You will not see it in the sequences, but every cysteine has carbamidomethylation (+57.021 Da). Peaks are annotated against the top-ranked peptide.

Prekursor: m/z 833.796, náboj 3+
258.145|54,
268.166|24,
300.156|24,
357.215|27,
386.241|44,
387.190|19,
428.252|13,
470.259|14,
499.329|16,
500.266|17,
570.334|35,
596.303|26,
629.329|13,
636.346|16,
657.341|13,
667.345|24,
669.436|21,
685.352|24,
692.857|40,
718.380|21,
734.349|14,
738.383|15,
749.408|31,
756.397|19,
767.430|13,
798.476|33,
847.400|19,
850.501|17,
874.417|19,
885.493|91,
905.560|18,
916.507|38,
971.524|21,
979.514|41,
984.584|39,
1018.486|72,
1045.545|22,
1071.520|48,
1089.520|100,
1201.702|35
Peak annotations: 258.145 y3 +PAA, 386.241 y4 +K, 499.329 y5 +I, 669.436 y7 +GI, 798.476 y8 +E, 885.493 y9 +S, 984.584 y10 +V, 357.215 b4, 428.252 b5 +A, 685.352 b8 +GEA, 756.397 b9 +A, 1018.486 b11 +FD, 1089.520 b12 +A, 268.166 b3-H2O, 596.303 b7-H2O, 667.345 b8-H2O, 738.383 b9-H2O, 1071.520 b12-H2O, 300.156 int. DAL, 387.190 int. SEGI
Leading candidate: ATLAAGEAAFDALVTLVSEGIIKPAA
Certainty: 0.99
Competing matches: n/a
Backbone bonds with an ion: 13 of 25
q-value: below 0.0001
Residues the ladder does not order: A1-A4, G6-A8, F10-D11, L13-L16, G20-I21, P24-A26

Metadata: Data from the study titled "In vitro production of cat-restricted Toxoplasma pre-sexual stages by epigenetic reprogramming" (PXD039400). Species listed for the study: Homo sapiens and Toxoplasma gondii RH. Conditions of this sample: strain: RH AP2XII-1 mAID / AP2XI-2 mAID; material: infected human foreskin fibroblast cells; genotype: AP2XII-1 and AP2XI-2 conditional double knockdown (auxin-inducible degron); treatment: indole-3-acetic acid (AP2 depletion); time: 48 h; medium: DMEM with 10% fetal bovine serum. Digest: trypsin. MS/MS acquired on Q Exactive HF.